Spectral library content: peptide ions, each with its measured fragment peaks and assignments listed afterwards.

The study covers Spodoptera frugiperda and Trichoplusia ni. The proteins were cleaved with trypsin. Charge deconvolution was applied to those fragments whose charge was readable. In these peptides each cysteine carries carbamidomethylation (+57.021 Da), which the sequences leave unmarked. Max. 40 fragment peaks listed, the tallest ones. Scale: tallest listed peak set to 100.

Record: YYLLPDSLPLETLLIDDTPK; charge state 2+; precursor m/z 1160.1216
133.086 5
136.075 16 imm Y
175.119 3
183.149 2 internal LP-28
199.180 3
211.144 3 internal LP
213.087 5 internal PD
244.166 7 y2
249.160 2 internal YL-28
277.155 7 internal YL
282.109 6
299.139 41 a2
300.115 10
327.134 100 b2
340.187 6 internal PLE
345.215 4 y3
367.199 4
385.208 4
390.238 3 internal YLL
395.195 10
413.204 5 internal LPDS
440.219 37 b3
460.241 2 y4
498.291 2
508.279 3
536.306 2
554.317 6 internal PLETL
575.269 7 y5
649.391 2
667.405 7 internal PLETLL
688.352 5 y6
780.486 2
801.434 7 y7
914.517 6 y8
1010.555 3
1015.563 3 y9
1096.636 60
1144.607 5 y10
1354.750 37 y12
1766.941 22 y16
ID confidence: 99%